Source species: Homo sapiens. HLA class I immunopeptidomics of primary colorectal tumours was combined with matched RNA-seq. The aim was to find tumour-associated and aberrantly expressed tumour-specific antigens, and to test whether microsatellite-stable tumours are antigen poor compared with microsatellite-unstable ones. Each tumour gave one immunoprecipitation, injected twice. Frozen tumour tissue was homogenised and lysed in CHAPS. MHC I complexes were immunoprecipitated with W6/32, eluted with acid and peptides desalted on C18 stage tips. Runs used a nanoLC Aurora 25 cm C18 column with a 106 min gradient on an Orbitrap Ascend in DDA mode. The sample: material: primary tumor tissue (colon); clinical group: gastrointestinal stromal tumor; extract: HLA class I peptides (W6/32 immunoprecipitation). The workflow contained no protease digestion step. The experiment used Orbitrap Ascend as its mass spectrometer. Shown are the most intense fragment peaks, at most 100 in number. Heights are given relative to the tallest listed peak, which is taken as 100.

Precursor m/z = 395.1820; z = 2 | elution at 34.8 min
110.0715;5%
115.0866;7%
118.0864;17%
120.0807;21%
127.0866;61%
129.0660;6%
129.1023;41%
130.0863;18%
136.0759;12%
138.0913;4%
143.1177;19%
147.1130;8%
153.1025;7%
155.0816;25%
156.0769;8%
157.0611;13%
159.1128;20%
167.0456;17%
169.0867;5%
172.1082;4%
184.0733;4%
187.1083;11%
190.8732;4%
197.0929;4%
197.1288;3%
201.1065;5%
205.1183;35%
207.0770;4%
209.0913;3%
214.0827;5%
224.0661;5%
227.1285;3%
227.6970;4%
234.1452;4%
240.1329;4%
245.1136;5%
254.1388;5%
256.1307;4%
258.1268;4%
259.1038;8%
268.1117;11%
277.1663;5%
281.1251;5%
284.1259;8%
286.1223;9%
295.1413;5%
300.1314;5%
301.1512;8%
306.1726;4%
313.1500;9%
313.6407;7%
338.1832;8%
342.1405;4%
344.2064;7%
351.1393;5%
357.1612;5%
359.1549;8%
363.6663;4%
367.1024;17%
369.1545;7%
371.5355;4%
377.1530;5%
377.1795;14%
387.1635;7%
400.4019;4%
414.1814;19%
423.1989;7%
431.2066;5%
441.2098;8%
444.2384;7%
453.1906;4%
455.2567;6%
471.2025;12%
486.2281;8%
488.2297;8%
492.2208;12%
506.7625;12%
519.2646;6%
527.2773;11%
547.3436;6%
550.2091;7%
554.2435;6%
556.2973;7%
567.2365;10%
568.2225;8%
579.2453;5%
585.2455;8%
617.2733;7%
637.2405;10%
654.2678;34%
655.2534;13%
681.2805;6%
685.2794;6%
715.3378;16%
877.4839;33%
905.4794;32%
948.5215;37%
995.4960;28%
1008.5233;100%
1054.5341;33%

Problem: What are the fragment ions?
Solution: 118.0864 is y1, 205.1183 is y2, 155.0816 is b2, 286.1223 is b3, 414.1814 is b5, 471.2025 is b6, 585.2455 is b7, 187.1083 is y2-H2O, 301.1512 is y3-H2O, 359.1549 is y4-NH3, 486.2281 is y6-H2O, 617.2733 is y7-H2O, 268.1117 is b3-H2O, 453.1906 is b6-H2O, 567.2365 is b7-H2O, 568.2225 is b7-NH3, 654.2678 is b8-H2O, 655.2534 is b8-NH3, 127.0866 is a2, 258.1268 is a3, 259.1038 is int(GNS), 300.1314 is int(GAGN), 357.1612 is int(PMGA)

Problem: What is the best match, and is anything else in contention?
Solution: {"GPMGAGNSV": "near certain, 99%"}

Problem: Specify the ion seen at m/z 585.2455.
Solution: Assignment for m/z 585.2455: b7, i.e. the first 7 residues (GPMGAGN), charge 1+.

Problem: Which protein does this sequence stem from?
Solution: Nuclear receptor coactivator 6 (NCOA6, Q14686), residues 151 to 159.

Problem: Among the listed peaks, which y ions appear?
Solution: y1 and y2.